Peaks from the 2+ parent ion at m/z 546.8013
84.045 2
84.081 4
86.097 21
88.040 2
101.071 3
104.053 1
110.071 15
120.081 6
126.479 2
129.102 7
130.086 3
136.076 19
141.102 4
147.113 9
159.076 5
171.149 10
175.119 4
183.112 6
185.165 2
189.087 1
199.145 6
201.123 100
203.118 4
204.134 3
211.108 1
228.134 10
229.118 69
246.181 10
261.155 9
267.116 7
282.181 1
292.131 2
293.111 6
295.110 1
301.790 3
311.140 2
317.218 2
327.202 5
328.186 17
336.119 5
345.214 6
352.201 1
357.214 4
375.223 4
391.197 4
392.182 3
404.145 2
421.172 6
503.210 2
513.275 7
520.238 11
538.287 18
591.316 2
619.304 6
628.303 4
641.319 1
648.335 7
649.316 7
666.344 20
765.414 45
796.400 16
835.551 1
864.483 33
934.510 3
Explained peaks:
| m/z | ion |
|---|---|
| 147.113 | y1 |
| 246.181 | y2 |
| 375.223 | y3 |
| 538.287 | y4 |
| 666.344 | y5 |
| 765.414 | y6 |
| 864.483 | y7 |
| 229.118 | b2 |
| 328.186 | b3 |
| 129.102 | y1-H2O |
| 130.086 | y1-NH3 |
| 357.214 | y3-H2O |
| 648.335 | y5-H2O |
| 649.316 | y5-NH3 |
| 211.108 | b2-H2O |
| 88.040 | a1 |
| 201.123 | a2 |
| 171.149 | int. VV-CO |
| 199.145 | int. VV |
| 228.134 | int. VQ |
| 292.131 | int. QY |
| 293.111 | int. YE |
| 327.202 | int. VVQ |
| 391.197 | int. VQY |
| 392.182 | int. YEV |
| 421.172 | int. QYE |
| 520.238 | int. VQYE |
| 84.045 | imm. E-H2O |
| 84.081 | imm. K-NH3 |
| 86.097 | imm. L/I |
| 101.071 | imm. Q |
| 136.076 | imm. Y |
Interpretation: DLVVQYEVK
How sure: 99%
Modifications: none | Chemical formula: C50H81N11O16 | Monoisotopic mass: 1091.5863 Da | Mass error: +1.6 ppm | Intensity explained: 77% | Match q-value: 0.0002 | Observed mass: 1091.588 Da | Residues whose order the peaks leave open: D1-L2

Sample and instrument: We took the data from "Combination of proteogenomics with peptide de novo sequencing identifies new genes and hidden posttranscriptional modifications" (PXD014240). Organism(s): Sordaria macrospora. Recorded for this sample: strain: R19027 (wild type); genotype: wild type; genome: PRJNA391581; material: mycelium; time: 7 days; medium: BMM liquid medium; method: trypsin digestion, pH 8. Proteolysis was carried out with trypsin.